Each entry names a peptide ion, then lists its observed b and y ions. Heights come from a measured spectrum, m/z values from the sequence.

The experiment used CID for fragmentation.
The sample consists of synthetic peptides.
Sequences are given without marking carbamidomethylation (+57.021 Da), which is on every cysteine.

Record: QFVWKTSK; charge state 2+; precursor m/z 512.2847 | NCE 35
276.134 22 b2
335.193 22 y3
375.203 33 b3
448.255 22 y7^2
463.287 33 y4
649.367 56 y5
748.435 100 y6
877.457 22 b7
895.504 22 y7

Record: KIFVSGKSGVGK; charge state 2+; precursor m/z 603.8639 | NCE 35
204.134 6 y2
242.186 8 b2
303.203 1 y3
360.224 9 y4
389.255 7 b3
409.740 6 y9^2
447.256 12 y5
483.274 46 y10^2
488.323 18 b4
502.300 2 b10^2
530.811 9 b11^2
539.816 100 y11^2
575.351 14 y6
632.377 29 b6
719.405 78 y8
760.472 8 b7
818.473 44 y9
847.504 2 b8
904.525 1 b9
965.541 92 y10
1003.594 14 b10
1060.615 9 b11
1078.625 28 y11

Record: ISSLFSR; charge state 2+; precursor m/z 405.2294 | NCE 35
175.119 15 y1
201.123 41 b2
262.151 9 y2
288.155 5 b3
305.171 4 y5^2
348.687 4 y6^2
409.219 9 y3
522.303 12 y4
548.308 5 b5
609.336 100 y5
696.367 28 y6